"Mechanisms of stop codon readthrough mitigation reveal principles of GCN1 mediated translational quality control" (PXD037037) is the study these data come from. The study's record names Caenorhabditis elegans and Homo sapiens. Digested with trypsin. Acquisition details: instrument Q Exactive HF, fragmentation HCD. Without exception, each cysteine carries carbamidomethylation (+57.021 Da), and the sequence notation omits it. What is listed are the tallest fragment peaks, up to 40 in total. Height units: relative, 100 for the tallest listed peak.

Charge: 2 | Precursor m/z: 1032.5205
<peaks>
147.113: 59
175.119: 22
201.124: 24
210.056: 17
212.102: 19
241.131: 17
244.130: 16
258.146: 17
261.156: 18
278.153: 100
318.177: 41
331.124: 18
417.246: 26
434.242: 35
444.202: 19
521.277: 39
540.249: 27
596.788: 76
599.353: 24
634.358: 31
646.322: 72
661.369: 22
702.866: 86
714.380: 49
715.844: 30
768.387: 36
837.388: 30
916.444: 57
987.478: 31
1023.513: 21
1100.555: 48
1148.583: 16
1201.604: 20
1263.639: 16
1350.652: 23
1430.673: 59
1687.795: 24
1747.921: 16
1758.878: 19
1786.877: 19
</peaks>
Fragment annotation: {"y1": 147.11, "int. LS": 201.12, "b2-NH3": 241.13, "int. SGV": 244.13, "int. LSG": 258.15, "y2": 278.15, "int. TND": 331.12, "y4": 434.24, "y5": 521.28, "b5": 599.35, "y6": 634.36, "b6": 714.38, "b13^2+": 715.84, "b8": 916.44, "b9": 987.48, "p-H2O^2+": 1023.51, "b10": 1100.56, "y11": 1148.58, "b11": 1201.60, "y12": 1263.64, "y13": 1350.65, "b13": 1430.67, "b16": 1687.80, "a17": 1758.88, "b17": 1786.88}
Best hit: TRVLEDSDALTNDLSGVMK, 0.99
PTMs: none; Monoisotopic mass: 2063.0205 Da; Precursor error: +2.9 ppm; Matched intensity: 61%; Bonds covered: 13 of 18; Organism: Caenorhabditis elegans; Precursor neutral mass: 2063.026 Da; Stretches of unproven order: T1-E5, N12-D13
Probably co-isolated: ELRDHADQNIVIMLVGNK/2 at m/z 1033.05, with y2 261.16, y3 318.18, y4 417.25, y6 661.37, b7 837.39, b15 1747.92